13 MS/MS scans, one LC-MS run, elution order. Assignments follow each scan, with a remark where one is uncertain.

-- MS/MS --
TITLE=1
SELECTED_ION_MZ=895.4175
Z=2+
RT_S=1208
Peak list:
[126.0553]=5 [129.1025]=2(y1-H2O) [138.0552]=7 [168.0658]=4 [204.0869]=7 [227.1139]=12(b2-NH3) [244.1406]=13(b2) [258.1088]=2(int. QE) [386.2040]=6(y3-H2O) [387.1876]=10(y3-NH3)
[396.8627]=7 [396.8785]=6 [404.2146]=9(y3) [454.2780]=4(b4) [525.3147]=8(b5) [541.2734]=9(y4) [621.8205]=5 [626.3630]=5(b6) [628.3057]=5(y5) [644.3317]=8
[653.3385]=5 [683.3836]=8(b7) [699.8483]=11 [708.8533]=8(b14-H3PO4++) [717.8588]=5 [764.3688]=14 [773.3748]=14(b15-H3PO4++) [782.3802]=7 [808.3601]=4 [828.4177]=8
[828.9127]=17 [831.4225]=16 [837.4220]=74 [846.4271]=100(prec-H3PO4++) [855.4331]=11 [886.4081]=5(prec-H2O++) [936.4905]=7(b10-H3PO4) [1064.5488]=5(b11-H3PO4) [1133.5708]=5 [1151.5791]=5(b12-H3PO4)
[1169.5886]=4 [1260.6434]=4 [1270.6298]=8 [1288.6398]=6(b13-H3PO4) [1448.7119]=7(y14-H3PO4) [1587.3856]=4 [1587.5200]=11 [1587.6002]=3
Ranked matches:
  SRPLATGPSS(ph)QSHQEK, low, 50%
  SRPLATGPS(ph)SQSHQEK, low, 50%
Too few site-determining ions to place the modification firmly.

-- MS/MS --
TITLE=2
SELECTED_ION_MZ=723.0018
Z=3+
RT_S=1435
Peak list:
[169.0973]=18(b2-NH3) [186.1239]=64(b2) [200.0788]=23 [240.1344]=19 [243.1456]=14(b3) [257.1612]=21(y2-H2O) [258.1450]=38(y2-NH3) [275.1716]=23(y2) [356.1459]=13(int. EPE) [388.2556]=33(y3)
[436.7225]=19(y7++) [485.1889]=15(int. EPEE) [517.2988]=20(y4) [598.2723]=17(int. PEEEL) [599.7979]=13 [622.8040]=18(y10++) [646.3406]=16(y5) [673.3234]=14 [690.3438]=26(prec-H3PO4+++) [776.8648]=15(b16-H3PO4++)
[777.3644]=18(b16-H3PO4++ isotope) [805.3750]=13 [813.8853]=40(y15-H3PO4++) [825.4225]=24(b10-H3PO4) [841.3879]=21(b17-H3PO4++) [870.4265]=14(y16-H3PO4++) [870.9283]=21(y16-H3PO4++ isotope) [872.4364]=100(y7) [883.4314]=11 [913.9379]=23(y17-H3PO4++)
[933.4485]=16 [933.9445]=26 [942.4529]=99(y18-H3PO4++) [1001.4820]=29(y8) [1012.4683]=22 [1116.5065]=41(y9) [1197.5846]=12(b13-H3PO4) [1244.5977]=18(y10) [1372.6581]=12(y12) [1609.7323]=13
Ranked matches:
  GKGSLGS(ph)QGAKDEPEEELQK, high, 98%
Share of listed intensity explained: 83%

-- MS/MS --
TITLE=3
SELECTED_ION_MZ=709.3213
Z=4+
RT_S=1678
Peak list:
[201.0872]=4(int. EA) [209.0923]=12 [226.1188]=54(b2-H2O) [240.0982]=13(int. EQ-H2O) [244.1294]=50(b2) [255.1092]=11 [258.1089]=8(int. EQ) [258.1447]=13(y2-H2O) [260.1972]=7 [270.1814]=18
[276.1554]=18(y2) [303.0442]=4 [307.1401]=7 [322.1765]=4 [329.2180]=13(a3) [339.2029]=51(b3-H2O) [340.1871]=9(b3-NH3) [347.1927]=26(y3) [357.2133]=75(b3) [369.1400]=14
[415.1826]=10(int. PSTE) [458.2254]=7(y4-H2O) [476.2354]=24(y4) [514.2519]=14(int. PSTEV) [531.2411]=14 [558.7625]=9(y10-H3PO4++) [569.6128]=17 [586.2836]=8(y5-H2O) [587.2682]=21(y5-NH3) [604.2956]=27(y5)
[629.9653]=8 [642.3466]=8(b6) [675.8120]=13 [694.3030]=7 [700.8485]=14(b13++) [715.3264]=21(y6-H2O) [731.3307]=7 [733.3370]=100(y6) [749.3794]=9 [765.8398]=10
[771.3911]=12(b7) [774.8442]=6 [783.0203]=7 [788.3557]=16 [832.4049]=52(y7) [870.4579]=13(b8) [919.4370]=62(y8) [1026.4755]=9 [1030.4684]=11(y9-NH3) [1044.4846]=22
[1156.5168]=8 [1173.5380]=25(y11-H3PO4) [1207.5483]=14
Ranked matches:
  DKLPSTEVKEDSAYGS(ph)QSVEQEAEK, fairly high, 85%
  DKLPSTEVKEDS(ph)AYGSQSVEQEAEK, very low, 10%
Too few site-determining ions to place the modification firmly.
Share of listed intensity explained: 76%

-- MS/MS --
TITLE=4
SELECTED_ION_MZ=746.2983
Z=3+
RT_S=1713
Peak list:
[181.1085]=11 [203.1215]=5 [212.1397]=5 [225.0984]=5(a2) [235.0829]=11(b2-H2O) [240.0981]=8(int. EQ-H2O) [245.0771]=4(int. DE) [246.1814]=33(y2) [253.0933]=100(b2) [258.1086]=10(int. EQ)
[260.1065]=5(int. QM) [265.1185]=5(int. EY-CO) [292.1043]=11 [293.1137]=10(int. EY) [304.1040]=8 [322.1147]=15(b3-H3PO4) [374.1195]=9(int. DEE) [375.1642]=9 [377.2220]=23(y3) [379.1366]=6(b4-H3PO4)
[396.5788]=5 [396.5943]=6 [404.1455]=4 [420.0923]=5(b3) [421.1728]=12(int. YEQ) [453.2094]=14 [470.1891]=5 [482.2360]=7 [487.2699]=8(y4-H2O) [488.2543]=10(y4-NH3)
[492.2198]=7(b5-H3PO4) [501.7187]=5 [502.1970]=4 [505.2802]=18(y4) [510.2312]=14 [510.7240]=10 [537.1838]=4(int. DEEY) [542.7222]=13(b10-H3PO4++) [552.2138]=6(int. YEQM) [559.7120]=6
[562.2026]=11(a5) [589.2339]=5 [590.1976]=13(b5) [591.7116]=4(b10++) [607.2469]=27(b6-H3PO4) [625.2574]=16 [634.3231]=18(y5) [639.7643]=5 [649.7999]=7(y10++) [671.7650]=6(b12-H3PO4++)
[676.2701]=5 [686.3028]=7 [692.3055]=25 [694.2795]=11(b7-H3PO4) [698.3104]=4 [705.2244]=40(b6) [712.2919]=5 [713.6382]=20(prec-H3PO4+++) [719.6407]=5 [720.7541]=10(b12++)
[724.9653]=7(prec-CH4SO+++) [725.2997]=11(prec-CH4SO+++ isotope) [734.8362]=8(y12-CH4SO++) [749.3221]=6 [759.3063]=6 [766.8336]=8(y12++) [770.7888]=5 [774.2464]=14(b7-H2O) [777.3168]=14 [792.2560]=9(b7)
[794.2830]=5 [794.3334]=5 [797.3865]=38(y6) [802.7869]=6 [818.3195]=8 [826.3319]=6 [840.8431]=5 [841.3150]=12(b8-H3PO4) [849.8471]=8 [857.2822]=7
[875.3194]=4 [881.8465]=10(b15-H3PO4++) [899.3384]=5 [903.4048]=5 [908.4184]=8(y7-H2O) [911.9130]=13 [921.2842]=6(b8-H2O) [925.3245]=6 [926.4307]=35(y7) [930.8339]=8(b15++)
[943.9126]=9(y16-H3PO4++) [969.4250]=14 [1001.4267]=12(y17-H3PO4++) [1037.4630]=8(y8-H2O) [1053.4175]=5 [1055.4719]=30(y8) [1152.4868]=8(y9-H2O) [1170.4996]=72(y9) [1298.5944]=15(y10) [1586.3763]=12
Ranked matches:
  HDS(ph)GLDSM(ox)KDEEYEQMVK, high, 98%
Share of listed intensity explained: 70%

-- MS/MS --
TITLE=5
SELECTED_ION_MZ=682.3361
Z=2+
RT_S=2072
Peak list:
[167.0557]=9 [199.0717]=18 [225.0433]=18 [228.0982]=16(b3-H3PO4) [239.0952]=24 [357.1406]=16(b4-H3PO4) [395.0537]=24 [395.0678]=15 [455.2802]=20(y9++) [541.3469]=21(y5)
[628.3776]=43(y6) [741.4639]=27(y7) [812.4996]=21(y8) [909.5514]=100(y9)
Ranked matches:
  TGS(ph)EPALSPAVVR, medium, 75%
  T(ph)GSEPALSPAVVR, very low, 25%
Too few site-determining ions to place the modification firmly.

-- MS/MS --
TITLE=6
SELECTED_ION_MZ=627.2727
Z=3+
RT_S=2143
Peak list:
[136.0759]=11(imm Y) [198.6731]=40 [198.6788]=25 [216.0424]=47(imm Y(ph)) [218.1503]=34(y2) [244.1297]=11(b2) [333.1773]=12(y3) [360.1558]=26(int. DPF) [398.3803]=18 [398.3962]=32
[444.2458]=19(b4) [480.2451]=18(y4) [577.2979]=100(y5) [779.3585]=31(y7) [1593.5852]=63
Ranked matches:
  DKVTIADDY(ph)SDPFDAK, medium, 75%
  DKVT(ph)IADDYSDPFDAK, very low, 10%
  DKVTIADDYS(ph)DPFDAK, very low, 5%
Too few site-determining ions to place the modification firmly.

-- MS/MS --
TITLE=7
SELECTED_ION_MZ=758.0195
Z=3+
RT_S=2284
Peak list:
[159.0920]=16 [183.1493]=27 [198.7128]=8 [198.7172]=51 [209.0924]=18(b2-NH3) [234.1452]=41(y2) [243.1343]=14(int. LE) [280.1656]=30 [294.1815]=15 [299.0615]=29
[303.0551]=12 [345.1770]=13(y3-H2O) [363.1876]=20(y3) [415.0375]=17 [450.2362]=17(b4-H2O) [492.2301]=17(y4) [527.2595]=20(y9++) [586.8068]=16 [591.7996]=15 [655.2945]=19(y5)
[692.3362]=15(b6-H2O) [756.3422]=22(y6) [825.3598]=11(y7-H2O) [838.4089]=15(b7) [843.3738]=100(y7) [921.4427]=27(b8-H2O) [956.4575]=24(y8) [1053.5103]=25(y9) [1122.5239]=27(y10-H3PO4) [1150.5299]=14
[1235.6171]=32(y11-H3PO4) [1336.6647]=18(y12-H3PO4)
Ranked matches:
  QPLEQNQTIS(ph)PLSTYEESK, high, 98%
Share of listed intensity explained: 66%

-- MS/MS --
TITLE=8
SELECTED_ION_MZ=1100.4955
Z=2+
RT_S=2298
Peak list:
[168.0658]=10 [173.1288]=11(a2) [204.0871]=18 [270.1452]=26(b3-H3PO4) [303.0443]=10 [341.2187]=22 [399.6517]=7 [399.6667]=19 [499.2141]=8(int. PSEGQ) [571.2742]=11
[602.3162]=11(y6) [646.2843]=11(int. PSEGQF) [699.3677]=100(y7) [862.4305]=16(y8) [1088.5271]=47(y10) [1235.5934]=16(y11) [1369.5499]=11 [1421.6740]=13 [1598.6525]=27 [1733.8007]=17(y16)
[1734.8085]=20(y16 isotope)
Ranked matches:
  TVS(ph)VPSEGQFPEYPPEGATK, low, 60%
  T(ph)VSVPSEGQFPEYPPEGATK, very low, 25%
Too few site-determining ions to place the modification firmly.

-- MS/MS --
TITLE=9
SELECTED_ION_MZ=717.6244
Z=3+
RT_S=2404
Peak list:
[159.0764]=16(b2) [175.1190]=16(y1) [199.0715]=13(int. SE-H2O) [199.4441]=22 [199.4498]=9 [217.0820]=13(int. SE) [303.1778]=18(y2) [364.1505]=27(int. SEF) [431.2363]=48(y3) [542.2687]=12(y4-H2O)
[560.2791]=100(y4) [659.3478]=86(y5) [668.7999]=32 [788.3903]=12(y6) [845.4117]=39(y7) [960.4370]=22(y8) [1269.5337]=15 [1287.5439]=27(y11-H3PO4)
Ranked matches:
  ASMSEFLES(ph)EDGEVEQQR, low, 60%
  ASMS(ph)EFLESEDGEVEQQR, very low, 35%
Too few site-determining ions to place the modification firmly.

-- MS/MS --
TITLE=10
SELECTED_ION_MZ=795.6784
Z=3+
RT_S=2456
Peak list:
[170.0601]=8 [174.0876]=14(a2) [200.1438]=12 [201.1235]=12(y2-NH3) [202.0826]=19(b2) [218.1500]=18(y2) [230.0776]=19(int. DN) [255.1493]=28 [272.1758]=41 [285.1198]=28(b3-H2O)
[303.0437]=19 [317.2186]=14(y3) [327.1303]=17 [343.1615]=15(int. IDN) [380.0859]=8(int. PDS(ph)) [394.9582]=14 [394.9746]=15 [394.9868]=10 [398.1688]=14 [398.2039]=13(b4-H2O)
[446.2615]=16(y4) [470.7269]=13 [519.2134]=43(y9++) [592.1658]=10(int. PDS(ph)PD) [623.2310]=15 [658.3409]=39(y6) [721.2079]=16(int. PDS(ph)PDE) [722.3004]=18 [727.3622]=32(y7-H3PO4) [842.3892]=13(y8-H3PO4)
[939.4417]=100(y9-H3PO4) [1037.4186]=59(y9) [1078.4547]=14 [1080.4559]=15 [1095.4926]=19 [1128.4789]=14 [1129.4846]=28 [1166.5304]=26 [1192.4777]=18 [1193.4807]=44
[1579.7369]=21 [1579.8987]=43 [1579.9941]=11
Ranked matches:
  NSTLSDSGMIDNLPDS(ph)PDEVAK, fairly high, 90%
Share of listed intensity explained: 51%
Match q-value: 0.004

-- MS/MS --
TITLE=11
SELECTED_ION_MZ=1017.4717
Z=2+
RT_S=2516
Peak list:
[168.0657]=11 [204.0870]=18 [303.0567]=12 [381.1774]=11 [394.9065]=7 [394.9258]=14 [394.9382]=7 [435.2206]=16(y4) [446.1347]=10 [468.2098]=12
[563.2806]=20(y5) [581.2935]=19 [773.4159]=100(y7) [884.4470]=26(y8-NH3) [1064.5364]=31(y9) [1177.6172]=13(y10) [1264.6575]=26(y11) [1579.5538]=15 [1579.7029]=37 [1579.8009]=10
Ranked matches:
  LSC(cam)S(ph)ELSLYQPLQNSSK, low, 50%
  LS(ph)C(cam)SELSLYQPLQNSSK, low, 40%
Too few site-determining ions to place the modification firmly.

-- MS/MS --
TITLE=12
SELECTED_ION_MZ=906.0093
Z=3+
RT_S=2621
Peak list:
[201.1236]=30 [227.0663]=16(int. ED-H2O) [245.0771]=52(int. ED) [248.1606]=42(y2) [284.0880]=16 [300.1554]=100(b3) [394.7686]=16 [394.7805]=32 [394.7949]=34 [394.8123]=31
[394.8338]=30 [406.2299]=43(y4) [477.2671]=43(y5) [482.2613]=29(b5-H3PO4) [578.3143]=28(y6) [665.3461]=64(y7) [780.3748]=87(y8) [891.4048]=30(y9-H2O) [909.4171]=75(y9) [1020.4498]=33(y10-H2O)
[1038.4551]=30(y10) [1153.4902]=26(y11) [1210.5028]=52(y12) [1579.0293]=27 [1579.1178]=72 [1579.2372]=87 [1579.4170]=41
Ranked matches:
  ALDIS(ph)LS(ph)SGEEDEGDEEDSTAGTTK, very low, 35%
  ALDIS(ph)LSS(ph)GEEDEGDEEDSTAGTTK, very low, 30%
  ALDISLS(ph)S(ph)GEEDEGDEEDSTAGTTK, very low, 20%
Too few site-determining ions to place the modification firmly.

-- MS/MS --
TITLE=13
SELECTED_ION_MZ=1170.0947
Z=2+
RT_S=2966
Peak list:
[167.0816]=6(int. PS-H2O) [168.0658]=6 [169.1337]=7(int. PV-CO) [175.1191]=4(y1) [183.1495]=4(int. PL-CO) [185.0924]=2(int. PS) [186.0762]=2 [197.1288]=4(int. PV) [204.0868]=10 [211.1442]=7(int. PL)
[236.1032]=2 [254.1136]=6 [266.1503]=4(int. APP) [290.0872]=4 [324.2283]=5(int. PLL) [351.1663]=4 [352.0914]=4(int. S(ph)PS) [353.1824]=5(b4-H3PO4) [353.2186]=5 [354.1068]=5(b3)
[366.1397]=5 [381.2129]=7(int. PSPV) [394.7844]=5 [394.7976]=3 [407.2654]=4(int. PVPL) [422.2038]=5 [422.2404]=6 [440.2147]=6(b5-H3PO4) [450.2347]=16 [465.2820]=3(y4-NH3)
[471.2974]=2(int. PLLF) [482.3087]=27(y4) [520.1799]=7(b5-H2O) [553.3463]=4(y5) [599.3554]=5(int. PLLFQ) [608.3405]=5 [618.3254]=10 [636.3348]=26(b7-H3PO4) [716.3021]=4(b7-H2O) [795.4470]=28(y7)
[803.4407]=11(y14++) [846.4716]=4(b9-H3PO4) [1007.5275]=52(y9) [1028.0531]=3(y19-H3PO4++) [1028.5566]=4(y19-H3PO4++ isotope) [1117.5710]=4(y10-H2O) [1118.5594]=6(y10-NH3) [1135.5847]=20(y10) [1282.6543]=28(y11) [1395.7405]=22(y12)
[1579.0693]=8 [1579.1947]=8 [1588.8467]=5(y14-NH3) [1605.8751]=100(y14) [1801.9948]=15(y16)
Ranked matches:
  SVS(ph)PSPVPLLFQPDQNAPPIR, fairly high, 95%
Share of listed intensity explained: 81%

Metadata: The sample comes from Homo sapiens. Sample details: strain: U2OS; material: cells; genotype: stable HA-RelA expression; treatment: etoposide; dose: 50 µM; time: 120 min; medium: DMEM with 10% FBS; extract: anti-HA RelA immunoprecipitation, TiO2 phosphopeptide enrichment. The digestion used trypsin. Mass spectrometer Q Exactive HF, fragmentation HCD.